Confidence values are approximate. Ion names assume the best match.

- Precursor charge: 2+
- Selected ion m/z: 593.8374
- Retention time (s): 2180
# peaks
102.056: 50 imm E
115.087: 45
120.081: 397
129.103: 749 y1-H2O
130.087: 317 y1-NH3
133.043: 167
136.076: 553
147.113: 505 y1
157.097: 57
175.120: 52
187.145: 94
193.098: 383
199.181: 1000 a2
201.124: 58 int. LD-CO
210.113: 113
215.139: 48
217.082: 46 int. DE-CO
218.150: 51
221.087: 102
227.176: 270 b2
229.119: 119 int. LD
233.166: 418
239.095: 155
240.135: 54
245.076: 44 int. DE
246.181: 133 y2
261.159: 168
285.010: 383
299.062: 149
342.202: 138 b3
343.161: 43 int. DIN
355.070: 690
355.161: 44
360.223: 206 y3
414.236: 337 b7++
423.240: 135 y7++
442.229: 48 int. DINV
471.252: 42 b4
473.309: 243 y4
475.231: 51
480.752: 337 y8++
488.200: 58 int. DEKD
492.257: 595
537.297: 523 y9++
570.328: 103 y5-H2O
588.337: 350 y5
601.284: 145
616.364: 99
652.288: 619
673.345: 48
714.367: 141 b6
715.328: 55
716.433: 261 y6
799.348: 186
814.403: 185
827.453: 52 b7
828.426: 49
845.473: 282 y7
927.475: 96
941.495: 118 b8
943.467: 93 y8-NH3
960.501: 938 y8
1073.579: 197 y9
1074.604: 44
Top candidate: ILDEKDINVK
ID confidence: 0.99
Competing matches: -
Modifications: none
Formula: C52H91N13O18
Theoretical neutral mass: 1185.6605 Da
Error: -0.2 ppm
Explained intensity: 56%
Backbone bonds with an ion: 9 of 9
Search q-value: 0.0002
Source protein: Glycerophosphotransferase (CD630_27750, Q183L4)
Protein's organism: Clostridioides difficile
Precursor neutral mass: 1185.660 Da

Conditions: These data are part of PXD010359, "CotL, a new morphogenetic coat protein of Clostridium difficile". The origin of the sample is Clostridioides difficile 630. The peptides come from proteins digested with trypsin. MS/MS on Q Exactive HF, fragmentation by HCD.